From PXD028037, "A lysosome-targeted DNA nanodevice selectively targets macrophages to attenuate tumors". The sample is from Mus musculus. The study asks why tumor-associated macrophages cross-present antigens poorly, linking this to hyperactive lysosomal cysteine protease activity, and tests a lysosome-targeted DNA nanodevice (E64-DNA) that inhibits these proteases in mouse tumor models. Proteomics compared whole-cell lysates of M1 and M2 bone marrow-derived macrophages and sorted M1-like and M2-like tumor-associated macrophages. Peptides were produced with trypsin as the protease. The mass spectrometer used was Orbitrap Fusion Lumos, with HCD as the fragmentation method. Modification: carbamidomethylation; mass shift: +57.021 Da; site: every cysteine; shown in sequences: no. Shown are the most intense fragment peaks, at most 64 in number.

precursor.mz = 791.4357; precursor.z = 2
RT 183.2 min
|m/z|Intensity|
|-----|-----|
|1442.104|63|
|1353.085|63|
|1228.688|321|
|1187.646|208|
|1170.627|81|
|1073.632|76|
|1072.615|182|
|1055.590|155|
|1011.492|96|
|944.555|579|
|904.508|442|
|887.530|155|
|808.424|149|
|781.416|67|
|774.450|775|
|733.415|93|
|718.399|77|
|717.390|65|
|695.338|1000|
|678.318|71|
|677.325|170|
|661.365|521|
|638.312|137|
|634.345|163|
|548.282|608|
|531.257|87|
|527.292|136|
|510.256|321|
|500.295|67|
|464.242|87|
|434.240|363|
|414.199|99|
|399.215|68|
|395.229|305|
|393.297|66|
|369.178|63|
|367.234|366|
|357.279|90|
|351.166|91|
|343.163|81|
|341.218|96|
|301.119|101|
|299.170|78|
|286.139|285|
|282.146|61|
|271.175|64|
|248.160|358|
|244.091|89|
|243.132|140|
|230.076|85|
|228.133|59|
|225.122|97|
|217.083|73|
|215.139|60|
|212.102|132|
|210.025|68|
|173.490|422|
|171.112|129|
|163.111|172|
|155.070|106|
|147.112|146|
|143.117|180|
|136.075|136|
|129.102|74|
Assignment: [-17.0265]-QLGLDQGILLNWTK [almost certain, 99%]
Molecular formula: C73H116N18O21 | Precursor error: +0.4 ppm | Explained intensity: 68% | Bonds covered: 12 of 13 | Source protein: Hexokinase-3 (Hk3, Q3TRM8) | Protein positions: 613-626 | Observed mass: 1580.857 Da | Order not fixed by the main ion series: Q1-L2
Identified fragments: [(129.102, "y1-H2O"), (143.117, "internal LG-CO"), (147.112, "y1"), (171.112, "internal LG"), (225.122, "b2"), (228.133, "internal LN"), (244.091, "internal DQ"), (248.160, "y2"), (282.146, "b3"), (286.139, "internal GLD"), (299.170, "internal QGI"), (341.218, "internal LLN"), (367.234, "a4"), (395.229, "b4"), (414.199, "internal GLDQ"), (434.240, "y3"), (510.256, "b5"), (531.257, "y4-NH3"), (548.282, "y4"), (638.312, "b6"), (661.365, "y5"), (677.325, "b7-H2O"), (678.318, "b7-NH3"), (695.338, "b7"), (774.450, "y6"), (808.424, "b8"), (887.530, "y7"), (944.555, "y8"), (1055.590, "y9-NH3"), (1072.615, "y9"), (1170.627, "y10-NH3"), (1187.646, "y10")]